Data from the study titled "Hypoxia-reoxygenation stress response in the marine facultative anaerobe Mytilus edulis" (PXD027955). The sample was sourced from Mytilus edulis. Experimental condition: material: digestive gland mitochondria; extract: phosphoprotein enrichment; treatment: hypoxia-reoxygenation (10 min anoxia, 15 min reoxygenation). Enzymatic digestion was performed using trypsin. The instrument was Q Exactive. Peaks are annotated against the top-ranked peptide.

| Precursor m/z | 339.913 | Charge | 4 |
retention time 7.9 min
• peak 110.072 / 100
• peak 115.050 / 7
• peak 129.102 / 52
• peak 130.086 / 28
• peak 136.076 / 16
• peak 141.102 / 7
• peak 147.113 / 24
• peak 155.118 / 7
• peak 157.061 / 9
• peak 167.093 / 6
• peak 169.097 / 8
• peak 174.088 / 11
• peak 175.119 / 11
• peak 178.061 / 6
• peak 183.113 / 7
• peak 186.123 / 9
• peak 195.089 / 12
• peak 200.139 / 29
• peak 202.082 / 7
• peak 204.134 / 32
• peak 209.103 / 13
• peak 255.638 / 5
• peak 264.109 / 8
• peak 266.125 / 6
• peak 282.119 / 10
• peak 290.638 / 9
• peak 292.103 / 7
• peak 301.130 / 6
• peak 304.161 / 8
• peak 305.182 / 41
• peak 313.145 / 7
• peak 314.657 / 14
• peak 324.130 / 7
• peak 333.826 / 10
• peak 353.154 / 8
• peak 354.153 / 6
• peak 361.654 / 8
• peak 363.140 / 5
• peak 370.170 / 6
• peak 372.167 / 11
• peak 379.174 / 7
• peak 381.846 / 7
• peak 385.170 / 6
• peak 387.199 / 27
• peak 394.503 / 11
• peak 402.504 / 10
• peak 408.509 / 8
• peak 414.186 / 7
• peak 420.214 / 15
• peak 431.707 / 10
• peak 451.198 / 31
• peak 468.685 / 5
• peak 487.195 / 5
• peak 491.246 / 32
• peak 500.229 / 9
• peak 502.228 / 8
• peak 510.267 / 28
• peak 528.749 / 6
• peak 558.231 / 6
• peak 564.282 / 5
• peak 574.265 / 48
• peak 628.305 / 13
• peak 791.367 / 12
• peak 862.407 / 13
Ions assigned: 147.11 = y1 +K; 204.13 = y2 +G; 305.18 = y3 +T; 420.21 = y4 +D; 491.25 = y5 +A; 628.31 = y6 +H; 314.66 = y6(2+); 791.37 = y7 +Y; 862.41 = y8 +A; 431.71 = y8(2+); 500.23 = y9(2+) +H; 333.83 = y9(3+); 528.75 = y10(2+) +G; 381.85 = y11(3+) +S; 313.15 = b9(3+); 385.17 = b11(3+) +DT; 129.10 = y1-H2O; 130.09 = y1-NH3; 186.12 = a2; 167.09 = internal-GH-CO; 174.09 = internal-NS-CO; 195.09 = internal-GH; 202.08 = internal-NS; 209.10 = internal-HA; 264.11 = internal-SGH-H2O; 266.13 = internal-GHA; 282.12 = internal-SGH; 301.13 = internal-YH; 324.13 = internal-HAD; 353.15 = internal-SGHA; 372.17 = internal-HAY; 487.20 = internal-YHAD; 110.07 = imm. H; 136.08 = imm. Y
Sequence: VNSGHAYHADTGK
Assignment confidence: confident
Modifications: none
Molecular formula: C57H85N19O20
Calculated mass: 1355.6218 Da
Matched intensity: 62%
Backbone bonds with an ion: 11 of 12
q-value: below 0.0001
Organism: Mytilus edulis
Order not fixed by the main ion series: V1-N2